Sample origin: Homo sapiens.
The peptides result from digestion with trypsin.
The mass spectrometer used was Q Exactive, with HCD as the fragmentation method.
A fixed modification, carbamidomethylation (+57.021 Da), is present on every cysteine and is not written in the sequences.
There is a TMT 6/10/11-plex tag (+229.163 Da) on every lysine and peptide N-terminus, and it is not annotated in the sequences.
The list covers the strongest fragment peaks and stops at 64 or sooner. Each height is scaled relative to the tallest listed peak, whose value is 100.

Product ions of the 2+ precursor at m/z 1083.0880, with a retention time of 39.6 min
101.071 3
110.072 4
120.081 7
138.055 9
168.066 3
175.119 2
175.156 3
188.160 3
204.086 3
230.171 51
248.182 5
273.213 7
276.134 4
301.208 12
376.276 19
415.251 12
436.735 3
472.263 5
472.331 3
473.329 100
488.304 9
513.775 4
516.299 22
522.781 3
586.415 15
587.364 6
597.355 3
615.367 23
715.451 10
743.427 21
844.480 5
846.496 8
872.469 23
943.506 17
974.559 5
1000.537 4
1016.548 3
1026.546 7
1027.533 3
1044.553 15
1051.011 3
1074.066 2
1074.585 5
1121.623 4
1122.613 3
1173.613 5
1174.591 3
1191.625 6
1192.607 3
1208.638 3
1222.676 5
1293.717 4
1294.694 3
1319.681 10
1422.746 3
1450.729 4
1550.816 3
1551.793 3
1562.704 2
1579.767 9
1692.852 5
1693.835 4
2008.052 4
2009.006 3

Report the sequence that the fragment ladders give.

Precursor record: m/z 1083.0880 | charge 2+ | neutral mass 2164.161 Da.

y fragments, read from the C-terminus, starting with one water and one proton (19.018):
y1 376.276: +357.258 = K(+229.16)
y2 473.329: +97.053 = P
y3 586.415: +113.086 = L/I
y4 715.451: +129.036 = E
y5 846.496: +131.045 = M
y6 974.559: +128.063 = Q
y7 1121.623: +147.064 = F
y8 1222.676: +101.053 = T
y9 1293.717: +71.041 = A
y10 1422.746: +129.029 = E
y11 1550.816: +128.070 = Q
From the final y ion to the whole peptide (MH+): 614.35 = residues left unassigned

b ladder as read from the N-terminus, with a proton (1.007) as the base:
b1 301.208: +300.201 = A with the terminal +229.16
b2 415.251: +114.043 = N
b3 516.299: +101.048 = T
b4 615.367: +99.068 = V
b5 743.427: +128.060 = Q
b6 872.469: +129.042 = E
b7 943.506: +71.037 = A
b8 1044.553: +101.047 = T
b9 1191.625: +147.072 = F
b10 1319.681: +128.056 = Q
b11 1450.729: +131.048 = M
b12 1579.767: +129.038 = E
b13 1692.852: +113.085 = L/I
What remains between the final b ion and the whole peptide (MH+, less water)? 454.31 = a mass that would fit K(+229.16) + P

Match: ANTVQEATFQMELPK, calculated mass 2164.160 Da. The masses do not tell L from I, so that choice is not read from the ladders.

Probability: 99%
Labelled peaks:
473.33: y(2)
230.17: whole tag
615.37: b(4)
872.47: b(6)
516.30: b(3)
743.43: b(5)
376.28: y(1)
943.51: b(7)
1044.55: b(8)
586.42: y(3)
415.25: b(2)
301.21: b(1)
1319.68: b(10)
715.45: y(4)
488.30: a(3)
1579.77: b(12)
846.50: y(5)
120.08: imm F
273.21: a(1)
1026.55: b(8)-H2O
1191.63: b(9)
1074.59: prec-NH3^2
1173.61: b(9)-H2O
1222.68: y(8)
844.48: a(6)
1692.85: b(13)
974.56: y(6)
1293.72: y(9)
1450.73: b(11)
276.13: int. FQ
1121.62: y(7)
1422.75: y(10)
597.36: b(4)-H2O
1550.82: y(11)
1027.53: b(8)-NH3
101.07: imm Q
1174.59: b(9)-NH3